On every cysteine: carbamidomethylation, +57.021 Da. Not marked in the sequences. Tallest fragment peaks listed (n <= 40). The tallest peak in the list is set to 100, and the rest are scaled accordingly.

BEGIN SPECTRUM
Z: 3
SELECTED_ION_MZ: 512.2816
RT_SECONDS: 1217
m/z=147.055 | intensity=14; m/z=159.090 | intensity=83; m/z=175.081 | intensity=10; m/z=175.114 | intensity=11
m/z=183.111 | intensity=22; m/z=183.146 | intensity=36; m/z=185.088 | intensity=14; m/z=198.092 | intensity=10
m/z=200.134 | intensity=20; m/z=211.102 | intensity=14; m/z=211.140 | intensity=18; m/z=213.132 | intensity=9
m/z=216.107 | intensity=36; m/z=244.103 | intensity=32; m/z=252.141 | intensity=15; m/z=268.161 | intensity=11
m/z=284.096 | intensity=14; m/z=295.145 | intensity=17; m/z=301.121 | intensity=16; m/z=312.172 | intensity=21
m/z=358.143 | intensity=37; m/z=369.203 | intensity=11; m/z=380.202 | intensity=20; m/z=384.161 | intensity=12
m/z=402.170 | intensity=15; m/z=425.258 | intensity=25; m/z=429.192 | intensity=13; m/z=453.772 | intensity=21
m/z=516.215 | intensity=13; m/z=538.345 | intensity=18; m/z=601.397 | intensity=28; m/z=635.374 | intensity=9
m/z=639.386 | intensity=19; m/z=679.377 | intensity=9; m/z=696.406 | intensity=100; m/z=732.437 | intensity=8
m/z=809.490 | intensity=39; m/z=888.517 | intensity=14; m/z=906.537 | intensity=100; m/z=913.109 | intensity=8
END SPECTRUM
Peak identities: 159.090 is imm W; 175.114 is y1; 183.146 is int. IP-CO; 211.140 is int. IP; 213.132 is y3^2; 216.107 is int. GW-CO; 244.103 is int. GW; 268.161 is int. PIG; 295.145 is y2-NH3; 301.121 is int. WN; 312.172 is y2; 358.143 is int. GWN; 369.203 is int. PIGT; 384.161 is b4-H2O; 402.170 is b4; 425.258 is y3; 453.772 is y8^2; 516.215 is b5; 538.345 is y4; 639.386 is y5; 679.377 is y6-NH3; 696.406 is y6; 809.490 is y7; 888.517 is y8-H2O; 906.537 is y8
Putative peptide: SAGWNIPIGTLLHR
Probability: 50%
Other contenders: SAGWNIPIGTLIHR (confidence 50%)
Observed mass: 1533.823 Da

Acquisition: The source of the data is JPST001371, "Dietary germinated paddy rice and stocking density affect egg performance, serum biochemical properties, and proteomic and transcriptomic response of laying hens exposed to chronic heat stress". In terms of species, the sample is from Gallus gallus. Sample conditions: strain: Hy-line Brown; material: serum; heat stress: chronic cyclic 27-35 °C; method: nanoLC-MS/MS Q-TOF positive mode. The protease used was trypsin.